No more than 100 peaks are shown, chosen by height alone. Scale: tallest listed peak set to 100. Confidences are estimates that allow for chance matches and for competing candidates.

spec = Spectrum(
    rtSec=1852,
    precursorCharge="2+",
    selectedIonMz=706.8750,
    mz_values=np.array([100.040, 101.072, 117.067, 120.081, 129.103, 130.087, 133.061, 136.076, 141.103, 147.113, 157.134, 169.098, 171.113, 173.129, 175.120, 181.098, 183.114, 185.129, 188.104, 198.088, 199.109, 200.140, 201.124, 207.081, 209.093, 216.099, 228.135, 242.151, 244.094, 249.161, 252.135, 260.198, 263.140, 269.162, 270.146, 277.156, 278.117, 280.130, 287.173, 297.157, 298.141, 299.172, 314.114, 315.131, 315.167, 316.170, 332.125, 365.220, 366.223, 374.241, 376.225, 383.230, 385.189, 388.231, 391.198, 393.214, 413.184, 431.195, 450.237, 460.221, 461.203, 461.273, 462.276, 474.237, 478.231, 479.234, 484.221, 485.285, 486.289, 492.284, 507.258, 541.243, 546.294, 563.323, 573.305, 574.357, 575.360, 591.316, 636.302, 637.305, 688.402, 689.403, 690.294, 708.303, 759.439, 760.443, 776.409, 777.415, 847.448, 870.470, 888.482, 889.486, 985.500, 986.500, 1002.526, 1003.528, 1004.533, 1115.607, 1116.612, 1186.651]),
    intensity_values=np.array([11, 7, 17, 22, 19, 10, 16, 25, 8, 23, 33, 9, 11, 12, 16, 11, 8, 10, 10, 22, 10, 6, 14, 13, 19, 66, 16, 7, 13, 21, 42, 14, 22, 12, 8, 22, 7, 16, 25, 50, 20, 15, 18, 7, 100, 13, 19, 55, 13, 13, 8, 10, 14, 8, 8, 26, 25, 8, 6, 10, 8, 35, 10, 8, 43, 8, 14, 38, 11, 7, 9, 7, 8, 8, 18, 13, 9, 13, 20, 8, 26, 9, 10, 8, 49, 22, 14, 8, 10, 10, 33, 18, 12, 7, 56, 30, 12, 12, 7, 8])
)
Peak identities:
ion	m/z
y1-18	129.10
y1-17	130.09
y1	147.11
a2	199.11
b2-18	209.09
y2	260.20
a3	270.15
b3-18	280.13
internal NLS-18	297.16
b3	298.14
internal ALN	299.17
internal NEA	315.13
internal NLS	315.17
internal NLS+i	316.17
y3	374.24
b4-18	393.21
y4	461.27
y4+i	462.28
b5-18	507.26
y5	574.36
y5+i	575.36
b6-18	636.30
b6-18+i	637.31
y6	688.40
y6+i	689.40
y7	759.44
y7+i	760.44
y8-18	870.47
y8	888.48
y8+i	889.49
y9-17	985.50
y9-17+i	986.50
y9	1002.53
y9+i	1003.53
y9+2i	1004.53
y10	1115.61
y10+i	1116.61
y11	1186.65
Peptide: EPALNEANLSNLK (prob. 0.99)
Modifications: none
Molecular formula: C60H101N17O22
Monoisotopic mass: 1411.7307 Da
Precursor mass error: +3.4 ppm
Bonds covered: 11 of 12
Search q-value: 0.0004
From protein: Proteasome activator complex subunit 1 (PSME1, Q06323)
Position in protein: 46-58
Protein's organism: Homo sapiens
Residues the ladder does not order: E1-P2

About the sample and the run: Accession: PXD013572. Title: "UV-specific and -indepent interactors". This one is from Homo sapiens. Recorded for this sample: strain: U2OS Flp-In/T-REx; material: cells, chromatin-enriched fraction; treatment: UV-C irradiation; dose: 20 J/m2; time: 1 h after UV; medium: DMEM with 10% fetal bovine serum. For digestion, trypsin was used. Tandem mass spectra were obtained on Q Exactive by means of HCD fragmentation.